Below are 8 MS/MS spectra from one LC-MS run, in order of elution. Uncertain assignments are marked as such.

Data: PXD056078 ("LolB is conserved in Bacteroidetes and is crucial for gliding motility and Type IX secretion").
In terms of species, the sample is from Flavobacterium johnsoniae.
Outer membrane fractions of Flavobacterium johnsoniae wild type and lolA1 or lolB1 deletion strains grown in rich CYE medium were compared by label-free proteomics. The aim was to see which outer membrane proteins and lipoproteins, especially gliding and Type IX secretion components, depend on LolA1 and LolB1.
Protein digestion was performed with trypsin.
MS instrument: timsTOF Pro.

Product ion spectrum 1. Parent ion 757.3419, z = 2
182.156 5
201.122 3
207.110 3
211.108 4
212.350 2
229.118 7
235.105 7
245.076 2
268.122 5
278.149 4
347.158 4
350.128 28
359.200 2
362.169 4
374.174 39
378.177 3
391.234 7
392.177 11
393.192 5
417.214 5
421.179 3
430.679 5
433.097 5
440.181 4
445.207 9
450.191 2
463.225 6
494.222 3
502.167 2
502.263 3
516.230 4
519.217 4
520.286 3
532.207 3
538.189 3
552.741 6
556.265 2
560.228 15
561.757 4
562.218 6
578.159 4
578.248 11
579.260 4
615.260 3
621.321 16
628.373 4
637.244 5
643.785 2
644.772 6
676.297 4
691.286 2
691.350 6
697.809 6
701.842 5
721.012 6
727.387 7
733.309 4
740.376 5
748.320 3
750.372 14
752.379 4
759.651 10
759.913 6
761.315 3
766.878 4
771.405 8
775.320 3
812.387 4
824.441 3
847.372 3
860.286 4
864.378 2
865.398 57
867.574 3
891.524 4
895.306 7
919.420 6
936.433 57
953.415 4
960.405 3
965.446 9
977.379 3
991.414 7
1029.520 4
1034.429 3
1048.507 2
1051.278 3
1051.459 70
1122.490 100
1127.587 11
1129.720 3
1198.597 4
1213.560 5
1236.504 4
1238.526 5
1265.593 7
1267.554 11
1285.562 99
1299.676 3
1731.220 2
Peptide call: EVYADADETELMK
Conf.: confident, 99%
Could also be: none close
Precursor mass error: +2.5 ppm; Explained intensity: 63%
Identified fragments:
mz,ion
201.122,a2
211.108,b2-H2O
229.118,b2
245.076,int. DE
278.149,y2
374.174,b3-H2O
391.234,y3
392.177,b3
445.207,b4-H2O
463.225,b4
502.263,y4-H2O
520.286,y4
552.741,y10-H2O++
560.228,b5-H2O
561.757,y10++
578.248,b5
621.321,y5
748.320,prec-H2O++
750.372,y6
847.372,y7-H2O
865.398,y7
919.420,y8-NH3
936.433,y8
1034.429,y9-NH3
1051.459,y9
1122.490,y10
1236.504,b11
1267.554,y11-H2O
1285.562,y11

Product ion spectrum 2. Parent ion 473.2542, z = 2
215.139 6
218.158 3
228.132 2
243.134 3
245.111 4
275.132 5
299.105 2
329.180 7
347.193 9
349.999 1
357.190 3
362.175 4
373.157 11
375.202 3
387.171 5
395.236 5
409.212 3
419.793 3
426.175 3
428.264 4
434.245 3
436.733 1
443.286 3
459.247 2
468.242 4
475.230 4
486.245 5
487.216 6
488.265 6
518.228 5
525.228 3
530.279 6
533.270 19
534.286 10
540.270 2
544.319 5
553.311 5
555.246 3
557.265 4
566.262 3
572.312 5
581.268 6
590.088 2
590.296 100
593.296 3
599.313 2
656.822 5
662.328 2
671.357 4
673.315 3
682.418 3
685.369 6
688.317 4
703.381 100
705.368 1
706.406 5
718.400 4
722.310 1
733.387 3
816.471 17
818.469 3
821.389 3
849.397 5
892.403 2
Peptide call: ELLGWEAK
Conf.: confident, 99%
Could also be: none close
Precursor mass error: -3.0 ppm; Explained intensity: 58%
Identified fragments:
mz,ion
215.139,a2
243.134,b2
329.180,y3-H2O
347.193,y3
357.190,int. LGW
395.236,b4-H2O
533.270,y4
590.296,y5
599.313,b5
685.369,y6-H2O
703.381,y6
816.471,y7

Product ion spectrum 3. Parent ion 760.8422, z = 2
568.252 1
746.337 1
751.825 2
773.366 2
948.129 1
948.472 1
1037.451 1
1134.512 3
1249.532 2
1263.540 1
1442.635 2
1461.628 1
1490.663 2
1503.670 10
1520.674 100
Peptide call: KEEPEWMTEWR
Conf.: probable, 90%
Could also be: none close
Precursor mass error: -4.4 ppm; Explained intensity: 81%
Identified fragments:
mz,ion
1037.451,y7
1134.512,y8
1263.540,y9
1520.674,prec

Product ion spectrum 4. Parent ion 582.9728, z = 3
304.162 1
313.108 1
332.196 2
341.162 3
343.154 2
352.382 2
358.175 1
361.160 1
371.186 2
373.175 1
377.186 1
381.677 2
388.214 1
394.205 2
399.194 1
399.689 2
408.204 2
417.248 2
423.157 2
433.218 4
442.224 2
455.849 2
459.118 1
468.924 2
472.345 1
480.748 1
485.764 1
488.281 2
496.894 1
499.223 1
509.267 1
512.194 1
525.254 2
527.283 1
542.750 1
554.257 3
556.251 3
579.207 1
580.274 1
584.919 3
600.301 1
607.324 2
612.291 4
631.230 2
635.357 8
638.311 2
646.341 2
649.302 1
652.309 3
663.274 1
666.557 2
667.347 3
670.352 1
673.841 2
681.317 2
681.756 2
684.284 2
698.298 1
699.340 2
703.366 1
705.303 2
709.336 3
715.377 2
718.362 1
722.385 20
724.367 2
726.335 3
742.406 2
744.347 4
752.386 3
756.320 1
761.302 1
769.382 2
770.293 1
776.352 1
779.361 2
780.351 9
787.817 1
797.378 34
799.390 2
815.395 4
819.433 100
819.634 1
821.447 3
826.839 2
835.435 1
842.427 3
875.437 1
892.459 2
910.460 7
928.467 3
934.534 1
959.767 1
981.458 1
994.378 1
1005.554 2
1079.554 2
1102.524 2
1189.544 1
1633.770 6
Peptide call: GSVGTDLNAIPSFAIER
Conf.: confident, 99%
Could also be: none close
Precursor mass error: +1.0 ppm; Explained intensity: 56%
Identified fragments:
mz,ion
304.162,y2
332.196,int. FAI
417.248,y3
488.281,y4
499.223,b6-H2O
607.324,y11-NH3++
612.291,b7-H2O
635.357,y5
715.377,y13-NH3++
722.385,y6
726.335,b8-H2O
744.347,b8
752.386,y14++
797.378,b9-H2O
815.395,b9
819.433,y7
910.460,b10-H2O
928.467,b10

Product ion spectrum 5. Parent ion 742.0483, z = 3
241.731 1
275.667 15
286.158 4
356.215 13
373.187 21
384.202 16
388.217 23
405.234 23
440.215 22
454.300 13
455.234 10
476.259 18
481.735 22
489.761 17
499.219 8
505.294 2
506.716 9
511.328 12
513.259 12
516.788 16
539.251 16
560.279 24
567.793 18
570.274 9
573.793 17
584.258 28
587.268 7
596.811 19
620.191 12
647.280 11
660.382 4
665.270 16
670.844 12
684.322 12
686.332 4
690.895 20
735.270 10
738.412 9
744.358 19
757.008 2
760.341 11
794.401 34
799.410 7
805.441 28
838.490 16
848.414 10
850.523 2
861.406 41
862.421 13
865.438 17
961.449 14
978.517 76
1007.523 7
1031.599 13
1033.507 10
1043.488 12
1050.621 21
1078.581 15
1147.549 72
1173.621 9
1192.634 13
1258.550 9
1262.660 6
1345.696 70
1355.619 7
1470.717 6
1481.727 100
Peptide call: NFGHQPIALVGGATGMIGDPSGK
Conf.: probable, 90%
Could also be: none close
Precursor mass error: +5.6 ppm; Explained intensity: 38%
Identified fragments:
mz,ion
388.217,y4
476.259,int. HQPI
481.735,y10++
489.761,b9++
584.258,b5
794.401,b7
848.414,b8-NH3
861.406,y9
865.438,b8
978.517,b9
1033.507,y11
1147.549,y13
1173.621,b12-H2O
1262.660,b13
1345.696,b14-H2O

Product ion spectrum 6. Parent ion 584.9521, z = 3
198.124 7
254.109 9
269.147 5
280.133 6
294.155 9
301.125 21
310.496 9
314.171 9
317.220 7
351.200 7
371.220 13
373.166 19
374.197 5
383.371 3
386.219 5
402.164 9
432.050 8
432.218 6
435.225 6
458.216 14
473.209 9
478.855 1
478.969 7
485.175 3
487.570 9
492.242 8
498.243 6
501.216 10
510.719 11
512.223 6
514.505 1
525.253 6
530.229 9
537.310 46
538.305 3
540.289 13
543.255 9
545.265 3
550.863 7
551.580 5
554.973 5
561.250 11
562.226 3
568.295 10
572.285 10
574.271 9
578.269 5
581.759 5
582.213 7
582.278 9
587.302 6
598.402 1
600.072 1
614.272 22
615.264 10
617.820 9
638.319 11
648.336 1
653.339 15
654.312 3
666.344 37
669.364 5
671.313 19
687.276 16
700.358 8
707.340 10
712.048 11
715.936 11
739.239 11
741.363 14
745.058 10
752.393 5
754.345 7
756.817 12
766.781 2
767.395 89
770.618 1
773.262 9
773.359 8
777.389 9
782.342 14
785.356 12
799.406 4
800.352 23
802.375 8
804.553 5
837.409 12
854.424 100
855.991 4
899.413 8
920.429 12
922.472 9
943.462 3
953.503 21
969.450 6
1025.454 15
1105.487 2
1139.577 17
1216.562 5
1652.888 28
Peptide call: AEGGWLGEVSTEVSGFK
Conf.: confident, 99%
Could also be: none close
Precursor mass error: -1.2 ppm; Explained intensity: 38%
Identified fragments:
mz,ion
351.200,y3
501.216,b5
537.310,y5
617.820,y12-H2O++
648.336,y6-H2O
666.344,y6
671.313,b7
767.395,y7
782.342,b8-H2O
800.352,b8
837.409,y8-NH3
854.424,y8
899.413,b9
953.503,y9
1139.577,y11
1216.562,b12

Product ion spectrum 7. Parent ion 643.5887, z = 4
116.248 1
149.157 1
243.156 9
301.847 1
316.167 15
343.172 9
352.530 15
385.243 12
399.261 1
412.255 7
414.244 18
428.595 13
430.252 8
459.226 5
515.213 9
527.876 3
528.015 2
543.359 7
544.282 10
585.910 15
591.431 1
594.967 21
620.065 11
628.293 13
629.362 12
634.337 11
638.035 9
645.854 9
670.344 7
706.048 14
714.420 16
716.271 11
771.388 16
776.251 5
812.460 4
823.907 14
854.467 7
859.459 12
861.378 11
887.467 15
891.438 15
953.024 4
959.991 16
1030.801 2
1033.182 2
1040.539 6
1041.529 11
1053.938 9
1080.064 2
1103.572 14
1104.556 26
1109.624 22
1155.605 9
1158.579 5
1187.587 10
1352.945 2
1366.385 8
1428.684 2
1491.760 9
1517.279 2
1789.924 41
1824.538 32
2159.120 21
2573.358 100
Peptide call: VIAELQEAADLMLAADDKNVTVNK
Conf.: possible, 60%
Could also be: something else, possible, 40%
Identified fragments:
mz,ion
854.467,b8
859.459,y16++
1040.539,b10
1080.064,y20++
1103.572,y10
2159.120,y20

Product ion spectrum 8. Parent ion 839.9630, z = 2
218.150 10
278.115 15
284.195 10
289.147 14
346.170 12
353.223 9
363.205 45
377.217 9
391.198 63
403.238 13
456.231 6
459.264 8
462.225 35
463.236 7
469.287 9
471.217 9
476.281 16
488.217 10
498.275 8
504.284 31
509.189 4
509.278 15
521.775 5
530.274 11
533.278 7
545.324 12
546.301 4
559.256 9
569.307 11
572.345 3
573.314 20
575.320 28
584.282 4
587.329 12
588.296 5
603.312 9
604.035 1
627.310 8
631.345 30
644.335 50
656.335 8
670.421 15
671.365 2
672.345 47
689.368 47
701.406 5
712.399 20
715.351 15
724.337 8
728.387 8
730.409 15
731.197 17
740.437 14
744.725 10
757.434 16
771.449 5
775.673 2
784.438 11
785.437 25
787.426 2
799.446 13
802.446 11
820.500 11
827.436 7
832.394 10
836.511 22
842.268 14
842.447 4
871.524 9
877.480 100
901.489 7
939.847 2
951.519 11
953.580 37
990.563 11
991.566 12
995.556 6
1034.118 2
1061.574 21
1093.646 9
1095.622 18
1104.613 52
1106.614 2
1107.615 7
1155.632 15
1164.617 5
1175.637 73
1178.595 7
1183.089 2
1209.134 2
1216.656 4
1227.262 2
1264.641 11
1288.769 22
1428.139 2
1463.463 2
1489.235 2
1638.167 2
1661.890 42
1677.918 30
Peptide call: GYGLIANIFVDAINAK
Conf.: confident, 99%
Could also be: none close
Precursor mass error: +1.5 ppm; Explained intensity: 43%
Identified fragments:
mz,ion
218.150,y2
278.115,b3
284.195,int. GLI
363.205,a4
391.198,b4
504.284,b5
575.320,b6
631.345,y6
672.345,b7-NH3
689.368,b7
701.406,y13++
712.399,y7-H2O
730.409,y7
784.438,b8-H2O
802.446,b8
877.480,y8
990.563,y9
991.566,y9 isotope
1104.613,y10
1175.637,y11
1216.656,b12-H2O